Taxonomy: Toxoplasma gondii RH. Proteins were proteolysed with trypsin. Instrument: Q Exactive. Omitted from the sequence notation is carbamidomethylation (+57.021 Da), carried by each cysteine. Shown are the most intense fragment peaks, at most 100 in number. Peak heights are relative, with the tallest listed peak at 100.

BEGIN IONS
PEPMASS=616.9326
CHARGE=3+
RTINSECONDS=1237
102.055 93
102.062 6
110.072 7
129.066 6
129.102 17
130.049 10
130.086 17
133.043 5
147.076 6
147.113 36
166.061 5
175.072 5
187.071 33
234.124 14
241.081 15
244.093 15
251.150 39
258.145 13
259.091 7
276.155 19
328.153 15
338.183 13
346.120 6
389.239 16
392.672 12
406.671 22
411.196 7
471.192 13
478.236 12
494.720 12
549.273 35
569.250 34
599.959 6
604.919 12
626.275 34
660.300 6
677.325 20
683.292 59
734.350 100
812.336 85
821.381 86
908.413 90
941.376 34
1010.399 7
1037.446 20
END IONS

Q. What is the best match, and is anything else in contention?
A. LHSCAGGEESSGQCLEK - almost certain

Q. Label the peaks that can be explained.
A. immonium E at 102.055, immonium H at 110.072, int(AG) at 129.066, y1-H2O at 129.102, y1-NH3 at 130.086, immonium C(cam) at 133.043, int(SS-CO) at 147.076, y1 at 147.113, int(SS) at 175.072, int(GE) at 187.071, int(EE-H2O) at 241.081, int(GGE) at 244.093, b2 at 251.150, y2-H2O at 258.145, int(EE) at 259.091, y2 at 276.155, b3 at 338.183, int(GQC) at 346.120, y3 at 389.239, b8++ at 406.671, y7++ at 411.196, b9++ at 471.192, y4 at 549.273, b5 at 569.250, b6 at 626.275, y5-NH3 at 660.300, y5 at 677.325, b7 at 683.292, y6 at 734.350, b8 at 812.336, y7 at 821.381, y8 at 908.413, b9 at 941.376, b10-H2O at 1010.399, y9 at 1037.446

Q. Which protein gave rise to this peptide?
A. Putative transporter (BN1205_090480, B6KFG9), residues 15 to 31.

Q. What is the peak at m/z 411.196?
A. m/z 411.196 is identified as y7++, representing the last 7 residues (SGQCLEK), charge 2+.

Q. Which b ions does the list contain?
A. b2, b3, b5, b6, b7, b8 and b9.

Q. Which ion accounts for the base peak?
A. m/z 734.350 = y6; the last 6 residues (GQCLEK), charge 1+.